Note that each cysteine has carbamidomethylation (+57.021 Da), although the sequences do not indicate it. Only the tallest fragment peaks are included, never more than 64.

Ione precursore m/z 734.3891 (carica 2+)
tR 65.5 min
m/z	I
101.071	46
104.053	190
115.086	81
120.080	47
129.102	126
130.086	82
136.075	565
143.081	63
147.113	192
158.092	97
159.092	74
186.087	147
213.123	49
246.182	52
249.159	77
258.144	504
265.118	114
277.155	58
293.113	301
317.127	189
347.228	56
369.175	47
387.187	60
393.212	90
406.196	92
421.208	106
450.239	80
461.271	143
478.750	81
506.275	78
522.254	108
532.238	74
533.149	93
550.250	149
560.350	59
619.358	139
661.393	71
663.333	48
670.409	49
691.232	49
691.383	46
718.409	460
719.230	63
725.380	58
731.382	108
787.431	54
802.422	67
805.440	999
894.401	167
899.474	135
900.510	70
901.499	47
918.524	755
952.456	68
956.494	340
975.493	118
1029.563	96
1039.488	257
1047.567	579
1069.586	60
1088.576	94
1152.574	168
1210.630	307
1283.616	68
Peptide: SGLYELSGTVNTVK (99%)
PTMs: none
Formula: C64H106N16O23
Theoretical neutral mass: 1466.7617 Da
Precursor mass error: +1.3 ppm
Cleavages seen: 10 of 13
Measured neutral mass: 1466.764 Da
Peak labels: 129.102 = y1-H2O | 130.086 = y1-NH3 | 136.075 = imm Y | 147.113 = y1 | 246.182 = y2 | 249.159 = LY-CO internal | 258.144 = b3 | 265.118 = YE-CO internal | 277.155 = LY internal | 293.113 = YE internal | 347.228 = y3 | 387.187 = ELSG internal | 393.212 = a4 | 406.196 = LYE internal | 421.208 = b4 | 461.271 = y4 | 522.254 = a5 | 532.238 = b5-H2O | 550.250 = b5 | 661.393 = y6 | 663.333 = b6 | 718.409 = y7 | 725.380 = precursor-H2O^2+ | 787.431 = y8-H2O | 805.440 = y8 | 900.510 = y9-H2O | 901.499 = y9-NH3 | 918.524 = y9 | 1029.563 = y10-H2O | 1047.567 = y10 | 1210.630 = y11
Probably co-isolated: NAMLSNM[Oxidation]ACSLIK, 2+, precursor 734.85. Ions: 186.087 = b2 | 317.127 = b3 | 691.383 = y6 | 952.456 = y8 | 1039.488 = y9 | 1152.574 = y10 | 1283.616 = y11

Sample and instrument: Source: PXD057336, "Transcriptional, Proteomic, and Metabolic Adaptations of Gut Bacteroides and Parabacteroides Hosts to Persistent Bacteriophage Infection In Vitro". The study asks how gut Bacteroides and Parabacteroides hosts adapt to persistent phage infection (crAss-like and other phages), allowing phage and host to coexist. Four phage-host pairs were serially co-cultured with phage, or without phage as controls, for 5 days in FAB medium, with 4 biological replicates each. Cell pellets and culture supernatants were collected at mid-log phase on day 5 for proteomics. The enzyme used for digestion was trypsin. MS/MS on Orbitrap Exploris 480, fragmentation by HCD.